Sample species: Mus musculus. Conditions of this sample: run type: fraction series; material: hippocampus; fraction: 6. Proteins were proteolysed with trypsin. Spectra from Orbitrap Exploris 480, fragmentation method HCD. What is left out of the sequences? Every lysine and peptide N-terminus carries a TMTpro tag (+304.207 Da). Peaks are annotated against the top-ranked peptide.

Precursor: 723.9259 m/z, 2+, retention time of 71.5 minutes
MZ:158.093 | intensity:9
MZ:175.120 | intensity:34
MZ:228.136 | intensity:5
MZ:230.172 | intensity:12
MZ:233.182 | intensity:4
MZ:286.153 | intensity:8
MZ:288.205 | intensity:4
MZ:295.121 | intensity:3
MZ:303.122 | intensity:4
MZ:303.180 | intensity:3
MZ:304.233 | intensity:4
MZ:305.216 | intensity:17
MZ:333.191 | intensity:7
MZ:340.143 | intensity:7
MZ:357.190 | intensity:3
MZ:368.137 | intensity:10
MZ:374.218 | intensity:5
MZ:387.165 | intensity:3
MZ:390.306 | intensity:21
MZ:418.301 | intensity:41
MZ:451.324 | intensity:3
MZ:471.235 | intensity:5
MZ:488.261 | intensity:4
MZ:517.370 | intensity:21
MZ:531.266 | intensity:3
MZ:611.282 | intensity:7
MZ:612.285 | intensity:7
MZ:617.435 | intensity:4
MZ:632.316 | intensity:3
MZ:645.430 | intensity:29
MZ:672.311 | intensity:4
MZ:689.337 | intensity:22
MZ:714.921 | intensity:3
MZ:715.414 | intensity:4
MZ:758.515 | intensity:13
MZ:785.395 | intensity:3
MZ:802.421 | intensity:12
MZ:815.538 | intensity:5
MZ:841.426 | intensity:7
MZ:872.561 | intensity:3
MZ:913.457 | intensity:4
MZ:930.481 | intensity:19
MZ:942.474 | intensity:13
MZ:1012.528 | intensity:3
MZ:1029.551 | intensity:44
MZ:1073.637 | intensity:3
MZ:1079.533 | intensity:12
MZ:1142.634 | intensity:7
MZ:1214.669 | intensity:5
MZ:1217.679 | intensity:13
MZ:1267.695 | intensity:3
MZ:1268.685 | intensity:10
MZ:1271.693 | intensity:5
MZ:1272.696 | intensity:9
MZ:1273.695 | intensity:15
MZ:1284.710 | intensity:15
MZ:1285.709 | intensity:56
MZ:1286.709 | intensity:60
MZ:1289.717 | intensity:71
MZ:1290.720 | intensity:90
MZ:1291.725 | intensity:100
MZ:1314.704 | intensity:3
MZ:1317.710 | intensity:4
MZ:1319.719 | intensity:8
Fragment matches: y1 = 175.120, y2 = 303.180, y3 = 374.218, y4 = 488.261, y6 = 632.316, y7 = 689.337, y8 = 802.421, y9 = 930.481, y10 = 1029.551, b1 = 418.301, b2 = 517.370, b3 = 645.430, b4 = 758.515, b5 = 815.538, b6 = 872.561, b8 = 1073.637, y1-NH3 = 158.093, y2-NH3 = 286.153, y3-NH3 = 357.190, y4-NH3 = 471.235, y7-NH3 = 672.311, y8-NH3 = 785.395, y9-NH3 = 913.457, y10-NH3 = 1012.528, a1 = 390.306, a3 = 617.435, precursor-H2O 2+ = 714.921, precursor-NH3 2+ = 715.414, internal IGG = 228.136, intact tag = 305.216
Putative IDs: {"IVQIGGSNAQR": "very strong"}
Modifications: only the fixed ones
Mass error: +6.7 ppm
Intensity explained: 38%
Cleavages seen: 10 of 10
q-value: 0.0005
Protein: Tetratricopeptide repeat protein 38 (Ttc38, A3KMP2)
Protein positions: 401-411
Organism: Mus musculus
Neutral mass: 1445.837 Da
Stretches of unproven order: none